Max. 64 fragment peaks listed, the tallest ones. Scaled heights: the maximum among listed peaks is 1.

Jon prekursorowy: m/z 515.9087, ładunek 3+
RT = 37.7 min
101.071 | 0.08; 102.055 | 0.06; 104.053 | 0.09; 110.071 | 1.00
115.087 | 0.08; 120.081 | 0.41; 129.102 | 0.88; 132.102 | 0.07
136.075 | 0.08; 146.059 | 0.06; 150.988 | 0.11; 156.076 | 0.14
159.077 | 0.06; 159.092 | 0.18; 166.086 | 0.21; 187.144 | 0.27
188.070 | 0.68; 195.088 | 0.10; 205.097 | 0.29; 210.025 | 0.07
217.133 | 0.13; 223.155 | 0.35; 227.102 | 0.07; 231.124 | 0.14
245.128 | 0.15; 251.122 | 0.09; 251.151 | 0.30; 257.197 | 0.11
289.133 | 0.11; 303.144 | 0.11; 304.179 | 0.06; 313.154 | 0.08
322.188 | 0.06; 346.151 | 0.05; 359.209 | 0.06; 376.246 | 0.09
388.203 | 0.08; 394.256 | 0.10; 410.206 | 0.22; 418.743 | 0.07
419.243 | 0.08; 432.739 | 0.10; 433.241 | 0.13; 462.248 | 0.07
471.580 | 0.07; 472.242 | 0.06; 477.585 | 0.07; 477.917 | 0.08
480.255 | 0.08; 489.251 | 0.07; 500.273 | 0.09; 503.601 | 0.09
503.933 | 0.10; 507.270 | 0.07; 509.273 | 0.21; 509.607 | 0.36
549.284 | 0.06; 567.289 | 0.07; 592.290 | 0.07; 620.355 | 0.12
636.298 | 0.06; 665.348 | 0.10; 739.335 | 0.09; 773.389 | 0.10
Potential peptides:
  HIATGSGDNTC(+57.02)KVW [0.99]
Molecular formula: C65H100N20O22S
Mass error: +0.1 ppm
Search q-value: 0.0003
Protein match: U4/U6 small nuclear ribonucleoprotein Prp4 (PRPF4, O43172)
Residues: 421-434
Organism: Homo sapiens
Precursor neutral mass: 1544.704 Da
Order not fixed by the main ion series: H1-I2, T4-G5, G7-D8, N9-T10, C11-V13
Peak identities:
- imm. H, 110.07
- a2, 223.16
- b2, 251.15
- y1, 205.10
- imm. W, 159.09
- b8, 739.34
- int(C(+57.02)KV), 388.20
- b5, 480.26
- y4, 592.29
- b6, 567.29
- b5-H2O, 462.25
- int(TC(+57.02)KV), 489.25
- b3-H2O, 304.18
- b3, 322.19

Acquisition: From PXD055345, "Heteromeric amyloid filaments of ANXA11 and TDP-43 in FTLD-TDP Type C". Sample: Homo sapiens. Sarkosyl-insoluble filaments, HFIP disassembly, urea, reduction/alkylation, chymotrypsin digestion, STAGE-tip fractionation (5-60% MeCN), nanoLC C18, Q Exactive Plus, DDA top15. Recorded for this sample: material: prefrontal cortex, sarkosyl-insoluble filament extract; clinical group: FTLD-TDP type C; extract: sarkosyl-insoluble, chymotrypsin digest; fraction: 3. Proteolytic enzyme: chymotrypsin. Peptides were fragmented with HCD and the spectra were recorded on Q Exactive Plus.